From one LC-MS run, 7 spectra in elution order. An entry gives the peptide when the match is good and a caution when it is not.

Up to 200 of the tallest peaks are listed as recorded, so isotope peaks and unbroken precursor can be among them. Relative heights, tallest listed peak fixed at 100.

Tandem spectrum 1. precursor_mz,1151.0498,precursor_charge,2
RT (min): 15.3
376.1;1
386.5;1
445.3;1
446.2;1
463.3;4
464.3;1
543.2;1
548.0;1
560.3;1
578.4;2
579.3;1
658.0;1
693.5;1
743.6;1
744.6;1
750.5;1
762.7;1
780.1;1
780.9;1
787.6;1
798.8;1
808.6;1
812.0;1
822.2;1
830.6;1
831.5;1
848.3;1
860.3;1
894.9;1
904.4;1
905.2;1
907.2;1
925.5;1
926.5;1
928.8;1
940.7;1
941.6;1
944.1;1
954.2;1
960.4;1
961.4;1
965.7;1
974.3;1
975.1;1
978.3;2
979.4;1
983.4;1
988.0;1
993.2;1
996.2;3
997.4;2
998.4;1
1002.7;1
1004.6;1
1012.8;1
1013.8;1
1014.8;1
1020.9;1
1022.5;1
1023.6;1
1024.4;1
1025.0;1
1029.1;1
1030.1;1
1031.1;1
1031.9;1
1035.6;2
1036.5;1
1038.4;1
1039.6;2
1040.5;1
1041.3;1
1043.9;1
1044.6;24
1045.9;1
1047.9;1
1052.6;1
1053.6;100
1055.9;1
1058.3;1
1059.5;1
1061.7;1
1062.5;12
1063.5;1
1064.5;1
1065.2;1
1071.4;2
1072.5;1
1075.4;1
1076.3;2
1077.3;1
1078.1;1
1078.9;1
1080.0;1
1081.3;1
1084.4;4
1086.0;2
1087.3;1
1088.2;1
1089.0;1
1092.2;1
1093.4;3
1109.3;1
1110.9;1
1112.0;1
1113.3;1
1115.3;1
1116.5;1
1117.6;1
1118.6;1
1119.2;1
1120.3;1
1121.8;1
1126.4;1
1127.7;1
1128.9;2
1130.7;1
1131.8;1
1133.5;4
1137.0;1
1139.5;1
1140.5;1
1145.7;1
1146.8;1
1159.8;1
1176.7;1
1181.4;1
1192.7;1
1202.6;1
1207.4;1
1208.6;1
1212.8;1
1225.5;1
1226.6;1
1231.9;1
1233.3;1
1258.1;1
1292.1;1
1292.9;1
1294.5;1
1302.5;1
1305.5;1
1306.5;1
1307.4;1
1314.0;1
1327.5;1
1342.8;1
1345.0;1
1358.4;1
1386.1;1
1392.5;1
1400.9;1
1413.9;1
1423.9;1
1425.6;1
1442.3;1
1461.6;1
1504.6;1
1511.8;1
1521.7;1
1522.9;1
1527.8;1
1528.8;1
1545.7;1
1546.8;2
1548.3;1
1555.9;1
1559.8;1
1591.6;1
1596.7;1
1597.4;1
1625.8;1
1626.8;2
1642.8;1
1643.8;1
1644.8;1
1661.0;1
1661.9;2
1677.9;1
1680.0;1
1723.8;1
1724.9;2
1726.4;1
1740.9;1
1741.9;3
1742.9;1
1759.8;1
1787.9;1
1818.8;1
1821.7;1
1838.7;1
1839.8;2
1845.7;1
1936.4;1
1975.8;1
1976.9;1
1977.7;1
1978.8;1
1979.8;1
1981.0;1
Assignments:
463.3,y2
464.3,y2 M+1
578.4,y3
579.3,y3 M+1
1093.4,y8-H3PO4
ID: [TMT6plex]-RK[TMT6plex]S[Phospho]LSDS[Phospho]ESDDSK[TMT6plex] (very low, 30%) or [TMT6plex]-RK[TMT6plex]S[Phospho]LSDSES[Phospho]DDSK[TMT6plex] (very low, 30%) or [TMT6plex]-RK[TMT6plex]S[Phospho]LSDSESDDS[Phospho]K[TMT6plex] (very low, 20%) or other (very low, 20%)
Localization is not certain.
Precursor neutral mass: 2300.085 Da

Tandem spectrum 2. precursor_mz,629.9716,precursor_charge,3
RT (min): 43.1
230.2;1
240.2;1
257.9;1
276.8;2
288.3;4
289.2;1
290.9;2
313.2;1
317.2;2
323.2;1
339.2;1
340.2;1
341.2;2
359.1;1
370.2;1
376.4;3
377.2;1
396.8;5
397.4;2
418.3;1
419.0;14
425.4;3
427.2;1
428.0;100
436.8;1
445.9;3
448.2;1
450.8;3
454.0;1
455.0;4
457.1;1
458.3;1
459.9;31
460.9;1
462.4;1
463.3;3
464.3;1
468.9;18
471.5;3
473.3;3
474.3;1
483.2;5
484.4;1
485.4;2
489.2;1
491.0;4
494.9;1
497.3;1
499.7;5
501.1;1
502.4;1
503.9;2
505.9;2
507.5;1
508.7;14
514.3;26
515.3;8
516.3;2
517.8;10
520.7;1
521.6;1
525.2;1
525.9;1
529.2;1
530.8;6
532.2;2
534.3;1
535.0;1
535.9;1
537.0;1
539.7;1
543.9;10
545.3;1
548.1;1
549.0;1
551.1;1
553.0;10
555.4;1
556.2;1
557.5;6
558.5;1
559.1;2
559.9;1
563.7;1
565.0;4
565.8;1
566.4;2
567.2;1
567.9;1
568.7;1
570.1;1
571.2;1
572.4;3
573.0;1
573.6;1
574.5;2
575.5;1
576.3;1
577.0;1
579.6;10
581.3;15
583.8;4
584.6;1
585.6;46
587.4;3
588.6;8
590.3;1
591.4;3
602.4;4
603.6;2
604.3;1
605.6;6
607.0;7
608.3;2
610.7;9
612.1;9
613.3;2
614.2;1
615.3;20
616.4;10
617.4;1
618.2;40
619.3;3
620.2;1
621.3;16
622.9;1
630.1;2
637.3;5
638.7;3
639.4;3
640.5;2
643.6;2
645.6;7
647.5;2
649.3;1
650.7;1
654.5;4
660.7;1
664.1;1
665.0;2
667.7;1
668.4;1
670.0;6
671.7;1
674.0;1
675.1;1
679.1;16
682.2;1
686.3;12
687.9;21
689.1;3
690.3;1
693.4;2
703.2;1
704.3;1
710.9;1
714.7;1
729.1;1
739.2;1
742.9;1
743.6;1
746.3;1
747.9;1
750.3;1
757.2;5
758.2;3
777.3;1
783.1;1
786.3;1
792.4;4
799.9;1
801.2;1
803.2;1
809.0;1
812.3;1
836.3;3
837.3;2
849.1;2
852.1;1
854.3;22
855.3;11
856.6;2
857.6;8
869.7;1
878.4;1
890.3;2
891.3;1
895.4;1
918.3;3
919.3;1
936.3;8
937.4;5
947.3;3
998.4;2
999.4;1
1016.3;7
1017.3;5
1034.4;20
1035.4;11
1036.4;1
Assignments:
288.3,y2
428.0,y8²⁺
468.9,b8-H3PO4²⁺
483.2,b3-H3PO4
484.4,b3-H3PO4 M+1
499.7,y10²⁺
508.7,b8-H2O²⁺
514.3,y4
515.3,y4 M+1
517.8,b8²⁺
553.0,b10-H3PO4²⁺
581.3,b3
615.3,y5
616.4,y5 M+1
686.3,y6
687.9,b12²⁺
854.3,y8
855.3,y8 M+1
936.3,b8-H3PO4
937.4,b8-H3PO4 M+1
947.3,b7
1034.4,b8
1035.4,b8 M+1
ID: [TMT6plex]-SPS[Phospho]PPDGSPAATPEIR (moderate, 70%) or [TMT6plex]-S[Phospho]PSPPDGSPAATPEIR (very low, 25%)
Localization is not certain.
Precursor neutral mass: 1886.893 Da

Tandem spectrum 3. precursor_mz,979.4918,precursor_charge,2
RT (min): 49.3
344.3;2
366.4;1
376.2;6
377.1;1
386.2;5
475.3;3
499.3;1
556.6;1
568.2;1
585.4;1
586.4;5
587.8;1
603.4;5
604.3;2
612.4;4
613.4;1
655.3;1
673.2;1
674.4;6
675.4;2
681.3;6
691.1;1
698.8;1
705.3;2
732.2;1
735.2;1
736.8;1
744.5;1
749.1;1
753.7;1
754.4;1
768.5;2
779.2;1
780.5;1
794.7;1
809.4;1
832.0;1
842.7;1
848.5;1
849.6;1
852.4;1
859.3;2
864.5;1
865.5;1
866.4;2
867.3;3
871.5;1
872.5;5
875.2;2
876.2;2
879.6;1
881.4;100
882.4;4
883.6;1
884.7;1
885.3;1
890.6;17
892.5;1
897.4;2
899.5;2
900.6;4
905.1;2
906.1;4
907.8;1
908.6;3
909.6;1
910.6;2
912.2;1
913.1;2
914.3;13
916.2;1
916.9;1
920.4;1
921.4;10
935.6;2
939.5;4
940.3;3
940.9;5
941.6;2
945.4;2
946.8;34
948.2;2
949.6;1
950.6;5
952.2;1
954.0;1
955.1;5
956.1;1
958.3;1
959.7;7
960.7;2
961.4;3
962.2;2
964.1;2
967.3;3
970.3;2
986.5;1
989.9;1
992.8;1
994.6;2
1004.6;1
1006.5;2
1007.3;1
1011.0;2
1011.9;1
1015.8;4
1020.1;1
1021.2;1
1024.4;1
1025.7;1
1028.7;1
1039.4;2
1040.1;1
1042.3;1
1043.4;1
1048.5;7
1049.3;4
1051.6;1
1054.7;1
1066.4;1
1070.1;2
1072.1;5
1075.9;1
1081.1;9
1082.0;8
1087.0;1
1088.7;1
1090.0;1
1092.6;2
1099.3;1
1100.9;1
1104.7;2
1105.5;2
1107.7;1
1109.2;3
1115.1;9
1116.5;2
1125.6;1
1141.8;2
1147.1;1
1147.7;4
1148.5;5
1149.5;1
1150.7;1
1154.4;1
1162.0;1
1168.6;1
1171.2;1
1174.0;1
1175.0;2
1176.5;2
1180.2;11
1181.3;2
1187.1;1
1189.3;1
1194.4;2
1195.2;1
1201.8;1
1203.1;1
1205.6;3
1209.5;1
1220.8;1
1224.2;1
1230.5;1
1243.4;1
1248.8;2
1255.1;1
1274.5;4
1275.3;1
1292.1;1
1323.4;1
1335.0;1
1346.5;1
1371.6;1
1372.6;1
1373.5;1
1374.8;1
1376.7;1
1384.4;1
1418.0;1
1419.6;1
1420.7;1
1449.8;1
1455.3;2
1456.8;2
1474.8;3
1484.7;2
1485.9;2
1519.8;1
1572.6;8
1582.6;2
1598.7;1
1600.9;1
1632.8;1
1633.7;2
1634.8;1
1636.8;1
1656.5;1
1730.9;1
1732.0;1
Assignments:
376.2,y1
377.1,y1 M+1
386.2,b1
586.4,y3
612.4,b3
613.4,b3 M+1
681.3,b4-H3PO4
768.5,y5-H3PO4
866.4,y5
897.4,y6-H3PO4
1205.6,b8
1274.5,b9-H3PO4
1275.3,b9-H3PO4 M+1
1474.8,y11-H3PO4
1572.6,y11
ID: [TMT6plex]-RPES[Phospho]PSEIS[Phospho]PIK[TMT6plex] (high, 95%)
Mods: a TMT 6/10/11-plex tag on the N-terminus, phosphorylation on S4, phosphorylation on S9 and a TMT 6/10/11-plex tag on K12 | Bonds covered: 6 of 11 | Precursor neutral mass: 1956.969 Da

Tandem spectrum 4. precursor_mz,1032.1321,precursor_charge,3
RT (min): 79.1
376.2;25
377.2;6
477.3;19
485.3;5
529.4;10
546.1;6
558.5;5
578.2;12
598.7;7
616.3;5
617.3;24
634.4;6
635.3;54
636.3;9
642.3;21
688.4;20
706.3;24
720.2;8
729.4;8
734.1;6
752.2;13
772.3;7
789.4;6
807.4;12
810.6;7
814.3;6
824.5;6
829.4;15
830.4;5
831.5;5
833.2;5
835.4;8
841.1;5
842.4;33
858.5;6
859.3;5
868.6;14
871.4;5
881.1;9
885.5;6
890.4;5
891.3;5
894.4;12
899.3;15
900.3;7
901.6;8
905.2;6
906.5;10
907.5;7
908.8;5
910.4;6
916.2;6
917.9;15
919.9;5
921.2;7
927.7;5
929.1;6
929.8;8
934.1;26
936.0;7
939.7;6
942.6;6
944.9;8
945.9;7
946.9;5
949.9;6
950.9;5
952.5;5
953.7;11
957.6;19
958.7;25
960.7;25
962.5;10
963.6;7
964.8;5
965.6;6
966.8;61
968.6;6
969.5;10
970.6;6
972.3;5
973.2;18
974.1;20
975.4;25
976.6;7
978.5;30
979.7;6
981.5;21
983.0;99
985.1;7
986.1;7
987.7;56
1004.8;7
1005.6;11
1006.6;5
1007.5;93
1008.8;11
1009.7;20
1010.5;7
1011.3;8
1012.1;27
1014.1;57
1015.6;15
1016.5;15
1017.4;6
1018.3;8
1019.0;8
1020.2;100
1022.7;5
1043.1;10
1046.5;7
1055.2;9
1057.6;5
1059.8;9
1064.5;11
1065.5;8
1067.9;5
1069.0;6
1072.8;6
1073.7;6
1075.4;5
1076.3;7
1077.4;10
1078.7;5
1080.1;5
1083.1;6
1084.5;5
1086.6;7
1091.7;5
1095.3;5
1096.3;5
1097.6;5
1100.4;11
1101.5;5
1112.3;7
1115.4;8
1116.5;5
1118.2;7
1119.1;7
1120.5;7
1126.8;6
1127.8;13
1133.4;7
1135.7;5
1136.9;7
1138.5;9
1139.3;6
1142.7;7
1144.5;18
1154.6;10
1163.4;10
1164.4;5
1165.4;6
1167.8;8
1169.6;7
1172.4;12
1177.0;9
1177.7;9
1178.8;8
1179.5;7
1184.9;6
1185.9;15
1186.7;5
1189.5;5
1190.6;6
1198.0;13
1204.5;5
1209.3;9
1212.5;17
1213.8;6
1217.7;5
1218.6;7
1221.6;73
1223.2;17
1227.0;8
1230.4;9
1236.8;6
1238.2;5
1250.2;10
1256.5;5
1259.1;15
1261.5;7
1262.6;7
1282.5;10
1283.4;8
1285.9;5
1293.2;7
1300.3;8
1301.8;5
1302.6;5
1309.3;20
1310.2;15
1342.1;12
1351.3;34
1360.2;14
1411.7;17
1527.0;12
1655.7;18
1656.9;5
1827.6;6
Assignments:
376.2,y1
377.2,y1 M+1
477.3,y2
529.4,b3
578.2,y3
617.3,y4-H2O
635.3,y4
636.3,y4 M+1
642.3,b4
688.4,y5-H2O
706.3,y5
720.2,y12²⁺
729.4,b5
789.4,y6-H2O
807.4,y6
824.5,b6-H2O
842.4,b6 or y14²⁺
894.4,y7
929.8,b16-H3PO4²⁺
962.5,y16-H2O²⁺
1120.5,y9-H2O
1138.5,y9
1139.3,y9 M+1
1144.5,b19²⁺
1185.9,b20-H2O²⁺
1221.6,b21-H2O²⁺
1227.0,y21²⁺
1230.4,b21²⁺
1259.1,b22²⁺
1282.5,b10
1351.3,b24-H2O²⁺
1360.2,b24²⁺
1411.7,b11
1655.7,b13
1656.9,b13 M+1
ID: [TMT6plex]-ALDISLS[Phospho]SGEEDEGDEEDSTAGTTK[TMT6plex] (low, 45%) or [TMT6plex]-ALDISLSS[Phospho]GEEDEGDEEDSTAGTTK[TMT6plex] (low, 45%) or [TMT6plex]-ALDIS[Phospho]LSSGEEDEGDEEDSTAGTTK[TMT6plex] (very low, 5%)
Localization is not certain.
Precursor neutral mass: 3093.374 Da

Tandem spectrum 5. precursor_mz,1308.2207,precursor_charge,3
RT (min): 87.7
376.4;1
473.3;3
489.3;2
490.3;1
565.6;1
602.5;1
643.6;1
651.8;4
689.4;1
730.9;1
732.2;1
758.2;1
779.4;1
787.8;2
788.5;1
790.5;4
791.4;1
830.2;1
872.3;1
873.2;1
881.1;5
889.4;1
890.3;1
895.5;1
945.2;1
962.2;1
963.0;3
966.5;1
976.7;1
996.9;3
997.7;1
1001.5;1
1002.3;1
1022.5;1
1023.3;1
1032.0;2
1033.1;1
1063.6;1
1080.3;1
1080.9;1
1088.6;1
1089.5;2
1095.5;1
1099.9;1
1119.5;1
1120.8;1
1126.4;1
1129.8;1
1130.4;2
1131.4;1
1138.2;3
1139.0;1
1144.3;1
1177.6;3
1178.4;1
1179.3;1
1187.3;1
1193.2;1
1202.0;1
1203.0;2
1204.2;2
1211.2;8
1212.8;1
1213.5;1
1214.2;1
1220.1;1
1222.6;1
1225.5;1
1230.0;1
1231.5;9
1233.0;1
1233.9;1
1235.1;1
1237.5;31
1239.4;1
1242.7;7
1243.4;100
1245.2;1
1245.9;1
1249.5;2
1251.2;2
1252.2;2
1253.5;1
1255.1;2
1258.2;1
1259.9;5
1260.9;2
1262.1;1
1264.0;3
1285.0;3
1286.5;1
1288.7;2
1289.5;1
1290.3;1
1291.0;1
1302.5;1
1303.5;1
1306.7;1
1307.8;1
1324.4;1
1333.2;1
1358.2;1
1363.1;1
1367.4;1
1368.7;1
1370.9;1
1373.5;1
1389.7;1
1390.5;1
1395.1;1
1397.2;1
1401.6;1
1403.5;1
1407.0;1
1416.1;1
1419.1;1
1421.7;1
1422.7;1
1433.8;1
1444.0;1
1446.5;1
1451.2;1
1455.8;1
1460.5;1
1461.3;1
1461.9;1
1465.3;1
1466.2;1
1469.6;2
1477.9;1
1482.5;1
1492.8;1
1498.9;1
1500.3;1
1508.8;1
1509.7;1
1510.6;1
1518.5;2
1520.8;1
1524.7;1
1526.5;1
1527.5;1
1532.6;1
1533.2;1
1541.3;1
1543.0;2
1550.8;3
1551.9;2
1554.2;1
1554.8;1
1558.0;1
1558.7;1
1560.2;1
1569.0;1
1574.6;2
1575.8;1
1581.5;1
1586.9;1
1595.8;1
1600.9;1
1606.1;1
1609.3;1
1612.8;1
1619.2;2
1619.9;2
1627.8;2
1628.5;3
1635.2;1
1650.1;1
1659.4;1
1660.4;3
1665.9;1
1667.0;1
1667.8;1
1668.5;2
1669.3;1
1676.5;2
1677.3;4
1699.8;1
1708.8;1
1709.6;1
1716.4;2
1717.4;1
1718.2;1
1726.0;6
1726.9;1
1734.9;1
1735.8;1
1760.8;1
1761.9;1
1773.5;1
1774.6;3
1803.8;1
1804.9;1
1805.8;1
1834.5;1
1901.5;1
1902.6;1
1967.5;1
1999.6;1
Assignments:
473.3,b2
489.3,y2
490.3,y2 M+1
651.8,b9²⁺
790.5,y5
791.4,y5 M+1
881.1,b13²⁺
996.9,b15-H3PO4²⁺
1138.2,b17-H3PO4²⁺
1177.6,y10
1178.4,y10 M+1
1211.2,y20-H3PO4²⁺
1243.4,b18-NH3²⁺
1259.9,b19-H3PO4²⁺
1288.7,y11-H2O
1289.5,y11-H2O M+1
1550.8,y13
1551.9,y13 M+1
1726.0,y28²⁺
ID: [TMT6plex]-QDRENEEGDTGNWYS[Phospho]S[Phospho]DEDEGGSSVTSILK[TMT6plex] (high, 90%)
Mods: a TMT 6/10/11-plex tag on the N-terminus, phosphorylation on S15, phosphorylation on S16 and a TMT 6/10/11-plex tag on K30 | Bonds covered: 7 of 29 | Precursor neutral mass: 3921.640 Da

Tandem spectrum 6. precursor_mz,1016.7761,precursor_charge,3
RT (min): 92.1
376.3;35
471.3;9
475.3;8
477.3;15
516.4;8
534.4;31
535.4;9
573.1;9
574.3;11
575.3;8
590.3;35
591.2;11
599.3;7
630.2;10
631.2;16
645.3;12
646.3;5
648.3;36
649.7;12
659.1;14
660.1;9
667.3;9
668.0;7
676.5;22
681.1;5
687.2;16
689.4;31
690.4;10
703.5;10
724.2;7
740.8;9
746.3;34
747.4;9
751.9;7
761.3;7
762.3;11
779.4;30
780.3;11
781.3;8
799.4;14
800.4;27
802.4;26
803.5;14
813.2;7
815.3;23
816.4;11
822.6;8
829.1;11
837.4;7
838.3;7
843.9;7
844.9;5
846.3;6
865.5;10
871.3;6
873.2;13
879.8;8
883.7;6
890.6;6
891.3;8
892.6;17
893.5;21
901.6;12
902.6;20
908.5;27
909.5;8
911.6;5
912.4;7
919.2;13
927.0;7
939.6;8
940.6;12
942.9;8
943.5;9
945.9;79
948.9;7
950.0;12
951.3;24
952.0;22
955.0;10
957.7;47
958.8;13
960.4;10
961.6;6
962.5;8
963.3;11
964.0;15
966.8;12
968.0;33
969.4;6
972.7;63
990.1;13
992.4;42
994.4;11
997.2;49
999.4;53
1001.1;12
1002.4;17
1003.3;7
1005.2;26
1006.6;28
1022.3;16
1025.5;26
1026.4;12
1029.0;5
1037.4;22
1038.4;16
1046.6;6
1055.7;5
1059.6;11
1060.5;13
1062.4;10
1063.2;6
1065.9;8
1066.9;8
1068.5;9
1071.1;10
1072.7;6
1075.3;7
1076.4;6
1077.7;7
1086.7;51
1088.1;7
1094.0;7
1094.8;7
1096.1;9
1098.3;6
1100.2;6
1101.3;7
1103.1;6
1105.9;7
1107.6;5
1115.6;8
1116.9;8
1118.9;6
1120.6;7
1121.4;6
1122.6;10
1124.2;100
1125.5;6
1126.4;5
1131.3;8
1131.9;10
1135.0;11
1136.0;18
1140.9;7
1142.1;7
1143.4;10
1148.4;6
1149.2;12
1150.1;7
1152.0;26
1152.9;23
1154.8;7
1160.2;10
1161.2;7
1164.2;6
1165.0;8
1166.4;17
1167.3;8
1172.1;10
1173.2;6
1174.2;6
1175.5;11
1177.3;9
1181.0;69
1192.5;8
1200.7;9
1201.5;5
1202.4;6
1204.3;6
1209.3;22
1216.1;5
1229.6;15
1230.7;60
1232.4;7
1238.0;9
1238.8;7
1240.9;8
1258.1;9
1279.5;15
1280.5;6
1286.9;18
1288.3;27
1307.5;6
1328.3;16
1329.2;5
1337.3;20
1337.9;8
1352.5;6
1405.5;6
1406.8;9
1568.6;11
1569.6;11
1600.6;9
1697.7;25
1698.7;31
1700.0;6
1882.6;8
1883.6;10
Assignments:
376.3,y1
471.3,b2
477.3,y2
516.4,y3-H2O
534.4,y3
535.4,y3 M+1
599.3,b3
648.3,y4
676.5,y10²⁺
740.8,y11²⁺
746.3,b4
747.4,b4 M+1
779.4,y5
780.3,y5 M+1
800.4,b11-H3PO4²⁺
822.6,y12²⁺
829.1,b12-H3PO4²⁺
879.8,y13²⁺
908.5,y6
909.5,y6 M+1
957.7,b14-H3PO4²⁺
992.4,b6-H2O
1006.6,b14²⁺
1025.5,b7-H3PO4
1026.4,b7-H3PO4 M+1
1037.4,y7
1038.4,y7 M+1
1068.5,y16²⁺
1071.1,b15²⁺
1086.7,b16-H3PO4²⁺
1103.1,y17-H3PO4²⁺
1152.0,y17²⁺ or b17-H3PO4²⁺
1166.4,y8
1167.3,y8 M+1
1209.3,b18-H3PO4²⁺
1258.1,b18²⁺
1288.3,b20-H3PO4²⁺
1307.5,b9-H3PO4
1337.3,b20²⁺
1405.5,b9
1568.6,b10
1569.6,b10 M+1
1697.7,b11
1698.7,b11 M+1
1882.6,b13
1883.6,b13 M+1
ID: [TMT6plex]-LQQFS[Phospho]PLS[Phospho]DYEGQEEEMNGTK[TMT6plex] (high, 95%)
Mods: a TMT 6/10/11-plex tag on the N-terminus, phosphorylation on S5, phosphorylation on S8 and a TMT 6/10/11-plex tag on K21 | Bonds covered: 16 of 20 | Precursor neutral mass: 3047.306 Da

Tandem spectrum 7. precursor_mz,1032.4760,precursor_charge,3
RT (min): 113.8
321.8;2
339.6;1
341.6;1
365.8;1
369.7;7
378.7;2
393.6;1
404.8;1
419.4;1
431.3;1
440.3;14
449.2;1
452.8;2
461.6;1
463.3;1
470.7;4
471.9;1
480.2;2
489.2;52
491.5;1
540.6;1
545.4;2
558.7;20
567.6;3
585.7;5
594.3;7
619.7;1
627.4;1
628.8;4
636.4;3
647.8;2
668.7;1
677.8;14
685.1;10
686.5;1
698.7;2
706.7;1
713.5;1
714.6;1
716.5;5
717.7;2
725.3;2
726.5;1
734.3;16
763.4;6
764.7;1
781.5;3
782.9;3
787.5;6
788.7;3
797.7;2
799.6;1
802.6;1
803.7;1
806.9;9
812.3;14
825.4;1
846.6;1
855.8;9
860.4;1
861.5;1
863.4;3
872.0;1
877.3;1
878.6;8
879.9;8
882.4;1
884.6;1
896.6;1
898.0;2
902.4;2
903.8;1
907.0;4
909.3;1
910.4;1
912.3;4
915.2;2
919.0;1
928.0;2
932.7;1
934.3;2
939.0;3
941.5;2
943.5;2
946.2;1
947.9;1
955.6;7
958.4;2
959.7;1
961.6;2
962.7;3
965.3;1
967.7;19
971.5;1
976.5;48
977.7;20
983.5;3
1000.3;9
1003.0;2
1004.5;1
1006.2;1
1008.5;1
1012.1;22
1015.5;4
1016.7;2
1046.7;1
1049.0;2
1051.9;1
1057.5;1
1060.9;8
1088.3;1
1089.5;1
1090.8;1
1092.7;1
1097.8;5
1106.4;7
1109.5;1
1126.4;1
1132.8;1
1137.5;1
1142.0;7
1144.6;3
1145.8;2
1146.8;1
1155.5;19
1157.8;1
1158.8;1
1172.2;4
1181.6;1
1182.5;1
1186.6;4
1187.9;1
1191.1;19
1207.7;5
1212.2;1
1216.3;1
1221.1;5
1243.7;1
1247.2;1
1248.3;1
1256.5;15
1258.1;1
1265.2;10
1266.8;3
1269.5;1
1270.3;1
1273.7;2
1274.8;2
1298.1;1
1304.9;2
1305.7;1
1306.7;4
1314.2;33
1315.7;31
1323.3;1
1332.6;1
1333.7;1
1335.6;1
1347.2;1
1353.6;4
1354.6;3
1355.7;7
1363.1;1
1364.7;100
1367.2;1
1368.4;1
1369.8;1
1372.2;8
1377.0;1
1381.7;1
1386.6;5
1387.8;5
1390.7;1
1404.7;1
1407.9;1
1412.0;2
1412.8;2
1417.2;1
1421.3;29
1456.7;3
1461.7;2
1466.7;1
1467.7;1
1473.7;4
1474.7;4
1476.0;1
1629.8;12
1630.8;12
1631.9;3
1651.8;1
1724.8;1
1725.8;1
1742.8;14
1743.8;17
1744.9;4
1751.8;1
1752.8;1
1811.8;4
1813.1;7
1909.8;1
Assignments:
489.2,y10²⁺
677.8,y13²⁺
685.1,y14-H3PO4²⁺
716.5,b7
725.3,y7
726.5,y7 M+1
734.3,y14²⁺
781.5,y9-H3PO4
787.5,b8
812.3,y15²⁺
855.8,y16²⁺
878.6,y10-H3PO4
902.4,b9
958.4,y10-H2O
967.7,y18-H2O²⁺
976.5,y10
1015.5,b10
1060.9,b19²⁺
1097.8,y20²⁺
1144.6,b11
1145.8,b11 M+1
1155.5,y21²⁺
1186.6,y12
1256.5,y23²⁺ or b12-NH3
1273.7,b12
1274.8,b12 M+1
1353.6,y13
1354.6,y13 M+1
1386.6,b13
1387.8,b13 M+1
1473.7,b14
1474.7,b14 M+1
1629.8,b15
1630.8,b15 M+1
1742.8,b16
1743.8,b16 M+1
1811.8,b17-H3PO4
ID: [Acetyl]-AAAITDMADLEELSRLS[Phospho]PLPPGS[Phospho]PGSAAR (high, 90%) or [Acetyl]-AAAITDMADLEELSRLS[Phospho]PLPPGSPGS[Phospho]AAR (very low, 10%)
Localization is not certain.
Mods: acetylation on the N-terminus, phosphorylation on S17 and phosphorylation on S23 | Bonds covered: 13 of 28 | Precursor neutral mass: 3094.406 Da

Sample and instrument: Organism of origin: Homo sapiens. Protease used: trypsin. MS2 spectra: CID, acquired on Orbitrap Fusion Lumos. Fragment m/z values are accurate only to about 0.5.